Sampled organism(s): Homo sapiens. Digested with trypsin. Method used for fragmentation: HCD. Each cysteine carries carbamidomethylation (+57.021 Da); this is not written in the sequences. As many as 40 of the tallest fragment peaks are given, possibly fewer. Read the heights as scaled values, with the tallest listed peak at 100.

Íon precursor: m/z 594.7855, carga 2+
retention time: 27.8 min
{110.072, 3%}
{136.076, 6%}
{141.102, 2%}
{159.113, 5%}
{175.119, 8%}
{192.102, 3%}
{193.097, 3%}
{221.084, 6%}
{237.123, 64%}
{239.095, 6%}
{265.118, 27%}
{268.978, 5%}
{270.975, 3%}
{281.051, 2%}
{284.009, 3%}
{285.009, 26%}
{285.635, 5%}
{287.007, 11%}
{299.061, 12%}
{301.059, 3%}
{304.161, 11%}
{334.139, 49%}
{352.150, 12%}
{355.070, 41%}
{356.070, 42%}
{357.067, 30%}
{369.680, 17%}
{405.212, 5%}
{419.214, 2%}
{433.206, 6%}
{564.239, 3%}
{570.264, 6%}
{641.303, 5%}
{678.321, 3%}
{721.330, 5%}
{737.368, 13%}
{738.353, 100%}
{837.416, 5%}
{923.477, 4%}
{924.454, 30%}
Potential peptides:
#1 TYSVPAHQ(+0.98)ER (high, 99%)
Modifications: deamidation on Q8
Mass error: -0.5 ppm
Species: Homo sapiens
Neutral mass: 1187.556 Da
Peak labels:
y6	738.353
a2	237.123
b3-H2O	334.139
y8	924.454
b2	265.118
y6^2	369.680
b3	352.150
y2	304.161
y1	175.119
y4	570.264
y3	433.206
immonium Y	136.076
y6-NH3	721.330
y7	837.416
y5	641.303
immonium H	110.072
PAHQ(+0.98)E internal	564.239
y7^2	419.214